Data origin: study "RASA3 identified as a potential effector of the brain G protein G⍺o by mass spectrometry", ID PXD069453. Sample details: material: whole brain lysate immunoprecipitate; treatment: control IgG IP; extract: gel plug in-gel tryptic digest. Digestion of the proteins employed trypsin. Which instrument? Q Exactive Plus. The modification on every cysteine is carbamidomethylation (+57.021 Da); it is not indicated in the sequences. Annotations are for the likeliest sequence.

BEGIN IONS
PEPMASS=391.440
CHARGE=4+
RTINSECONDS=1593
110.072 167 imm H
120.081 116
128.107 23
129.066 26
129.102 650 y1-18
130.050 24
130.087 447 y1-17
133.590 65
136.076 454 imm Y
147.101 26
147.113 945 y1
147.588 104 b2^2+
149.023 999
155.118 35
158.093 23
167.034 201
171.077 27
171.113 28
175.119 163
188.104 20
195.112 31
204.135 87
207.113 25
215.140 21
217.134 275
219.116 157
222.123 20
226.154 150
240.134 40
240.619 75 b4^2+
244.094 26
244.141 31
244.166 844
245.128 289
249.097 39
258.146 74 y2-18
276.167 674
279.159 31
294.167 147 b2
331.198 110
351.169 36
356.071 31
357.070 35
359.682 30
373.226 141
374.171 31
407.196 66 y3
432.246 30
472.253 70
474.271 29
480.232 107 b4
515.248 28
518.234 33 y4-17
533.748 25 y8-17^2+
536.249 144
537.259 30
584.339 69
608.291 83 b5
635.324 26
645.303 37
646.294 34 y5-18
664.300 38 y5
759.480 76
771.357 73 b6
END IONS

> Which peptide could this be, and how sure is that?
RHADQYKEQMEK (confidence 99%)

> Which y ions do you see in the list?
y1, y3 and y5.

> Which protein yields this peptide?
Myosin-10 (Myh10, Q61879), residues 1863 to 1874.